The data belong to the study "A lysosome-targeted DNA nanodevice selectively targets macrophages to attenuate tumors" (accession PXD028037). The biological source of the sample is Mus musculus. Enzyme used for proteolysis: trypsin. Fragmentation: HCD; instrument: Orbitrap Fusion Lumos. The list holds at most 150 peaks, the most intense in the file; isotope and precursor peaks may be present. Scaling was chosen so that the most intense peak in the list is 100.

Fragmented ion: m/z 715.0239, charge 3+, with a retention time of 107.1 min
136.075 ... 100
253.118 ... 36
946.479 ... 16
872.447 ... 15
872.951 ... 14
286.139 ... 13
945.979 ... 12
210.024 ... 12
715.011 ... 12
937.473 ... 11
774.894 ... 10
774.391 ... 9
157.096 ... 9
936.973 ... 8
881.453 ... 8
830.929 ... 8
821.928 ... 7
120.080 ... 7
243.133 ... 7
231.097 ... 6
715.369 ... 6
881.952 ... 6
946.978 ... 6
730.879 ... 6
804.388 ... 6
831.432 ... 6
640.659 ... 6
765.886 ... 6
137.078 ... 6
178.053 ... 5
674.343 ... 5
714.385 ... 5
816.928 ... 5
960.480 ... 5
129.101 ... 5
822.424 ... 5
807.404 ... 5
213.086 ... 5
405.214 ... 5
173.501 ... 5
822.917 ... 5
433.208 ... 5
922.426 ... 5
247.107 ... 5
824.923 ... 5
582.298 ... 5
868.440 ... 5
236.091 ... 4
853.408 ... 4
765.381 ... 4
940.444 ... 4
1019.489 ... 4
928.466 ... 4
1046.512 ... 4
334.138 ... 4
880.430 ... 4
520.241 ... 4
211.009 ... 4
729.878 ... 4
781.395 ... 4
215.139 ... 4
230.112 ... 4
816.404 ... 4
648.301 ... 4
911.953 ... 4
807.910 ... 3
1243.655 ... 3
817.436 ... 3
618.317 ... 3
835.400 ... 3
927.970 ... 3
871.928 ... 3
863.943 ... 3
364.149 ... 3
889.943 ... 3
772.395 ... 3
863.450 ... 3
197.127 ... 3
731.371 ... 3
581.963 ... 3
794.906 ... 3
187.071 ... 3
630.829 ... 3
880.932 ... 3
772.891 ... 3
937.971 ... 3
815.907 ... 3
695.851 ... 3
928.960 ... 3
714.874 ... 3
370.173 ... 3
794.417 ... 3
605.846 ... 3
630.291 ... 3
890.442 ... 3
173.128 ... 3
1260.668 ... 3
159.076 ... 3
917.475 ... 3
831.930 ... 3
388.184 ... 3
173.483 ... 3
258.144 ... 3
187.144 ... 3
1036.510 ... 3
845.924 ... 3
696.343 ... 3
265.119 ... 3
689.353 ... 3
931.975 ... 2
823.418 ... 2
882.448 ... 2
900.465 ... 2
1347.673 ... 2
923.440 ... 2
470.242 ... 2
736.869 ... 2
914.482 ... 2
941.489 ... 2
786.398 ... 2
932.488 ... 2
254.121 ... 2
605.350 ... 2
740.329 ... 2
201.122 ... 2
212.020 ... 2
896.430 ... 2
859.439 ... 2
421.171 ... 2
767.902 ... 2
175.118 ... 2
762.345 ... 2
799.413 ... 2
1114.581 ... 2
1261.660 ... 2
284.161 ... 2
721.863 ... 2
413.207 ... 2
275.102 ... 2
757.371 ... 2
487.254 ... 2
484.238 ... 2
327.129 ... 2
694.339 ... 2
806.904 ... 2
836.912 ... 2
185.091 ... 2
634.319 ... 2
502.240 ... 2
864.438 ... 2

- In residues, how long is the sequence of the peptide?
  Residue count: 20.

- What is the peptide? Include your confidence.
  VGEFSGANKEKLEASITEYA (almost certain, 99%)

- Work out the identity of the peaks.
  136.075: immonium Y, 253.118: y2, 946.479: b18(2+) iso1, 872.447: b17-18(2+), 872.951: b17-18(2+) iso1, 286.139: b3, 945.979: b18(2+), 937.473: b18-17(2+), 774.894: y14-18(2+), 774.391: b15(2+), 157.096: b2, 936.973: b18-18(2+), 881.453: b17(2+), 830.929: b16(2+), 821.928: b16-18(2+), 120.080: immonium F, 243.133: LE internal, 231.097: TE internal, 881.952: b17(2+) iso1, 946.978: b18(2+) iso2, 730.879: b14(2+), 831.432: b16(2+) iso1, 765.886: b15-17(2+), 137.078: immonium Y iso1, 129.101: a2, 822.424: b16-18(2+) iso1, 213.086: TE-18 internal, 405.214: a4, 433.208: b4, 765.381: b15-18(2+), 1019.489: b10, 334.138: GEF internal, 520.241: b5, 215.139: IT internal, 648.301: b7, 618.317: y11-18(2+), 364.149: y3-18, 197.127: IT-18 internal, 187.071: GE internal, 630.829: b12(2+), 937.971: b18-17(2+) iso1, 630.291: b7-18, 173.128: SI-28 internal, 1260.668: b12, 159.076: AS internal, 831.930: b16(2+) iso2, 258.144: a3, 187.144: IT-28 internal, 882.448: b17(2+) iso2, 254.121: y2 iso1, 201.122: SI internal, 421.171: GEFS internal, 762.345: b8, 1261.660: b12 iso1, 721.863: b14-18(2+)
Probably mixed in: VVSHDDSLSPSSSTLSTLELDAAEKDR/4 at m/z 715.60, with 175.118: y1, 689.353: y6, 804.388: y7, 853.408: b8, 1046.512: y9, 1347.673: y12